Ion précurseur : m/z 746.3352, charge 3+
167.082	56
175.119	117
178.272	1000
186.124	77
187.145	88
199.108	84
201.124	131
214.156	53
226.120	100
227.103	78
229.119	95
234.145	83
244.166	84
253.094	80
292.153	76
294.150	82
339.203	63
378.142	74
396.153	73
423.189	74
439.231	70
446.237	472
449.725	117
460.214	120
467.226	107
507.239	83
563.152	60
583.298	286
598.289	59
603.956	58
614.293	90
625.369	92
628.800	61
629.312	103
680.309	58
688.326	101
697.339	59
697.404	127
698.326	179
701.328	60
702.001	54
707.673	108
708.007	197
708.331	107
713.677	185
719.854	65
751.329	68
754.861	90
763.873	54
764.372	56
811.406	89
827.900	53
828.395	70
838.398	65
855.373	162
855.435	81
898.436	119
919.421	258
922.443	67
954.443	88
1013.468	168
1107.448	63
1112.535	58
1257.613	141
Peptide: TLDHFSS(+79.97)LGSVDSLDHPSSR
Reliability: 0.85
Runners-up: TLDHFSSLGS(+79.97)VDSLDHPSSR, 0.05
Mods: phosphorylation on S7
Monoisotopic mass: 2235.9798 Da
Backbone bonds with an ion: 12 of 19
Stretches of unproven order: T1-H4, S7-L8, G9-S10, P17-S19
Peak labels (first sequence): y1 175.119 | a2 187.145 | y5++ 292.153 | a4 439.231 | y4 446.237 | y8++ 449.725 | b4 467.226 | y9++ 507.239 | y5 583.298 | b5 614.293 | y12++ 628.800 | y6-H2O 680.309 | y6 698.326 | b6 701.328 | precursor-H3PO4+++ 713.677 | y14-H3PO4++ 719.854 | y7 811.406 | y8 898.436 | y9 1013.468 | b10-H2O 1107.448 | y10 1112.535

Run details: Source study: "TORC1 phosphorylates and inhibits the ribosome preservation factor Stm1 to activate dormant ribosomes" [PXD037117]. Species in the dataset: Saccharomyces cerevisiae and Homo sapiens. Recorded for this sample: extract: phosphopeptides (Fe(III)-IMAC enrichment). The peptides were measured on Orbitrap Fusion Lumos.